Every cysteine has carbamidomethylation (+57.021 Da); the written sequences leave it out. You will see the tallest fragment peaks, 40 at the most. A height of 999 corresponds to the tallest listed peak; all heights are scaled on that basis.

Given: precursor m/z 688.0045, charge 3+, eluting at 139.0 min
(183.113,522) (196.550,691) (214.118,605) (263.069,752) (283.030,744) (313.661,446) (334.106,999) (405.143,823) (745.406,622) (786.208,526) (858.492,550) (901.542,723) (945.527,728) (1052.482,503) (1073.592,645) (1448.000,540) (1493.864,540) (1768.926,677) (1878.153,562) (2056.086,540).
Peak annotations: 745.406 is y6, 858.492 is y7 +L, 945.527 is y8 +S, 1073.592 is y9 +Q, 263.069 is b2 +M[Oxidation]D, 334.106 is b3 +A, 405.143 is b4 +A
Putative peptide: M[Oxidation]DAAIEDLNQSLNLLEEK
Est. probability: 90%
Calculated monoisotopic mass: 2060.9936 Da
Precursor error: -0.9 ppm
Backbone bonds with an ion: 7 of 17
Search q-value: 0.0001
Organism: Sparus aurata
Measured neutral mass: 2060.992 Da

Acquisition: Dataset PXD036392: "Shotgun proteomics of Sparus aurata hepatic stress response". Derived from Sparus aurata. Conditions of this sample: material: liver; trial: hypoxia; time: 48 h. Protease: trypsin. Mass spectrometer: Q Exactive.